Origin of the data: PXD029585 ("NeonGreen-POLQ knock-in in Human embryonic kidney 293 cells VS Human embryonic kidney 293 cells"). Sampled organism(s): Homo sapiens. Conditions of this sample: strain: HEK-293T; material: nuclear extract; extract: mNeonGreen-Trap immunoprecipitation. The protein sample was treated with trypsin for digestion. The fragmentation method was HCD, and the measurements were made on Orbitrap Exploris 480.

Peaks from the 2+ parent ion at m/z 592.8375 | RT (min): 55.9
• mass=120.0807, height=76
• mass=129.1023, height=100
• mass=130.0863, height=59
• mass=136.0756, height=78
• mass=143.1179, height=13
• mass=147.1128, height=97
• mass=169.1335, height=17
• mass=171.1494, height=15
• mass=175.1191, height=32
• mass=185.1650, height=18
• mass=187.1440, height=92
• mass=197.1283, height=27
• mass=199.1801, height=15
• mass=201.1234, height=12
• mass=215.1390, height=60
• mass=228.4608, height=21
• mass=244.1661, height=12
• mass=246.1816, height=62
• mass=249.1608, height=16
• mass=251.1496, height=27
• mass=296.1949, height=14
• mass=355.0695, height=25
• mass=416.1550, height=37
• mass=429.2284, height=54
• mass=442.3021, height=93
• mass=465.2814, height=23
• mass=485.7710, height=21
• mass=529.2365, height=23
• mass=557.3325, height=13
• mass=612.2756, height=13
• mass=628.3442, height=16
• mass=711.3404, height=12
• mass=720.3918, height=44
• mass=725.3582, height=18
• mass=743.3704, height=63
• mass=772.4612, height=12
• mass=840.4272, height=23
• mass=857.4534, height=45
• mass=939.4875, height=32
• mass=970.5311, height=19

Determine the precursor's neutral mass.
Multiplying (m/z − 1.00728) by 2 gives a neutral mass of 1183.660 Da.

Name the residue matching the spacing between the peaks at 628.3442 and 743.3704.
The gap equals 115.0262 and corresponds to aspartate (D), which has a residue mass of 115.0269.

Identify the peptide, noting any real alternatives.
TLLHYDPVVK [secure, 99%]

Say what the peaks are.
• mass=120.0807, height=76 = ?
• mass=129.1023, height=100 = y1-H2O
• mass=130.0863, height=59 = y1-NH3
• mass=136.0756, height=78 = immonium Y
• mass=143.1179, height=13 = ?
• mass=147.1128, height=97 = y1
• mass=169.1335, height=17 = ?
• mass=171.1494, height=15 = ?
• mass=175.1191, height=32 = ?
• mass=185.1650, height=18 = ?
• mass=187.1440, height=92 = a2
• mass=197.1283, height=27 = b2-H2O
• mass=199.1801, height=15 = ?
• mass=201.1234, height=12 = ?
• mass=215.1390, height=60 = b2
• mass=228.4608, height=21 = ?
• mass=244.1661, height=12 = ?
• mass=246.1816, height=62 = y2
• mass=249.1608, height=16 = ?
• mass=251.1496, height=27 = LH internal
• mass=296.1949, height=14 = PVV internal
• mass=355.0695, height=25 = ?
• mass=416.1550, height=37 = HYD internal
• mass=429.2284, height=54 = y7 2+
• mass=442.3021, height=93 = y4
• mass=465.2814, height=23 = b4
• mass=485.7710, height=21 = y8 2+
• mass=529.2365, height=23 = LHYD internal
• mass=557.3325, height=13 = y5
• mass=612.2756, height=13 = ?
• mass=628.3442, height=16 = b5
• mass=711.3404, height=12 = ?
• mass=720.3918, height=44 = y6
• mass=725.3582, height=18 = b6-H2O
• mass=743.3704, height=63 = b6
• mass=772.4612, height=12 = ?
• mass=840.4272, height=23 = b7
• mass=857.4534, height=45 = y7
• mass=939.4875, height=32 = b8
• mass=970.5311, height=19 = y8

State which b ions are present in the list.
b2, b4, b5, b6, b7 and b8.